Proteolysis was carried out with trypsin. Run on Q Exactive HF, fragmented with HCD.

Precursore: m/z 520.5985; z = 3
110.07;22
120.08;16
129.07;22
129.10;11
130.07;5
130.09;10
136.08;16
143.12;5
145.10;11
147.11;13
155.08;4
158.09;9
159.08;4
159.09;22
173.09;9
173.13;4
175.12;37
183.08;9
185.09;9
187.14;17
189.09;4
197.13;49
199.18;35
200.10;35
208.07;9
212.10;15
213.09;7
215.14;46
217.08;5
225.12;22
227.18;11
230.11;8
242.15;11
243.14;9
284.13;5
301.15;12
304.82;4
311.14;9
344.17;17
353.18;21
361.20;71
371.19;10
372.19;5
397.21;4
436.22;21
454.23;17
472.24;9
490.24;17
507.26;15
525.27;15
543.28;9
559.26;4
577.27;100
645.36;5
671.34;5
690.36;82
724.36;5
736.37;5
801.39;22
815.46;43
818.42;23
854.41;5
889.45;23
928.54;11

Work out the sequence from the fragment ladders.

Precursor m/z 520.5985, charge 3+, neutral mass 1558.774 Da.

y-ion series, C-terminus onward, starting at 19.018 (water plus a proton):
y1 175.12: +156.10 = R
y2 361.20: +186.08 = W
y3 490.24: +129.04 = E
y4 577.27: +87.03 = S
y5 690.36: +113.09 = L/I
y6 818.42: +128.06 = Q
y7 889.45: +71.03 = A
Step from the last y ion to MH+: 670.33 = an unresolved gap

b ions read from the N-terminal end; the starting point is a proton (1.007):
b2 243.14: +242.13 = perhaps E + L/I, or K + N (order unknown)
b3 371.19: +128.05 = Q
b4 472.24: +101.05 = T
b5 543.28: +71.04 = A
b6 671.34: +128.06 = Q

So far the sequence reads [gap 242.13]QTAQAQLSEWR, with masses in place of the unread parts. L is written for L/I.

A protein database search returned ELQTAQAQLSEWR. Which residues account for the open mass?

EL weighs 242.127, for the gap of 242.13.
The peptide's calculated mass is 1558.774 Da.

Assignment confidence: firm
Fragment annotation: y1 175.12; y2 361.20; y3 490.24; y4 577.27; y5 690.36; y6 818.42; y7 889.45; b2 243.14; b3 371.19; b4 472.24; b5 543.28; b6 671.34; y1-NH3 158.09; y2-NH3 344.17; y4-H2O 559.26; y6-NH3 801.39; y7-H2O^2+ 436.22; b2-H2O 225.12; b3-H2O 353.18; b4-H2O 454.23; b5-H2O 525.27; b7-H2O 724.36; a2 215.14; int(TA-CO) 145.10; int(TA-H2O) 155.08; int(TA) 173.09; int(SE-CO) 189.09; int(AQ) 200.10; int(QT-H2O) 212.10; int(SE) 217.08; int(QT) 230.11; int(LQ) 242.15; int(QTA) 301.15; int(TAQA) 372.19; W immonium 159.09